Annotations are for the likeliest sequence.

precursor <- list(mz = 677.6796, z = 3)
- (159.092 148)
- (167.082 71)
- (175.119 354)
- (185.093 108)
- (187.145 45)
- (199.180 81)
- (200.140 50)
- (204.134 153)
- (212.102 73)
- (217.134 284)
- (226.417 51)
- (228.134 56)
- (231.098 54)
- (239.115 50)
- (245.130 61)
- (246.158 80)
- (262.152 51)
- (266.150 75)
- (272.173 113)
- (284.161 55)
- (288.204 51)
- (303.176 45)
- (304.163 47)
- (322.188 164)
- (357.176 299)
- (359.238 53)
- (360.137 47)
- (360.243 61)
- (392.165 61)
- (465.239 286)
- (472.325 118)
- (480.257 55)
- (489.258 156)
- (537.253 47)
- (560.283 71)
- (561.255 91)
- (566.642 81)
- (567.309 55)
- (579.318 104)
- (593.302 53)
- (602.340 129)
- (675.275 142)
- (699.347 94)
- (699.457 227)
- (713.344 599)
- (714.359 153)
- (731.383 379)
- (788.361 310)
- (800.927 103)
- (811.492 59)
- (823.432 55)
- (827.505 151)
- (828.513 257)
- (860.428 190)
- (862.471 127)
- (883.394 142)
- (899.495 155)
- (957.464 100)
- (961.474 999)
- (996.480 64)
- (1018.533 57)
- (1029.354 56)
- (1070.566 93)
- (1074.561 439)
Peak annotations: 961.47 y(7), 713.34 b(6), 1074.56 y(8), 731.38 y(5), 175.12 y(1), 357.18 b(6)++, 860.43 y(6), 322.19 b(3), 489.26 y(3), 714.36 y(5)-NH3, 159.09 imm. W, 602.34 y(4), 957.46 b(8), 245.13 y(3)++, 392.17 PFM[Oxidation] internal, 231.10 TE internal, 360.14 TEE internal, 303.18 y(2)
Candidate: LAHPFM[Oxidation]PFITEEIWQR
Reliability: 0.99
Elemental formula: C96H139N23O24S
Monoisotopic mass: 2030.0084 Da
Precursor error: +4.2 ppm
Share of listed intensity explained: 48%
Bonds covered: 10 of 15
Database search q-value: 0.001
Taxon: Pseudomonas aeruginosa

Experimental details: The sample was sourced from Pseudomonas aeruginosa BWHPSA046. Recorded for this sample: strain: PAO1; material: total cell lysate; extract: streptavidin enrichment of desthiobiotin-clicked proteins. The proteins were cleaved with trypsin. The data come from Q Exactive Plus. The peak lists were processed by MaxQuant, which moves fragments of known charge to their 1+ m/z.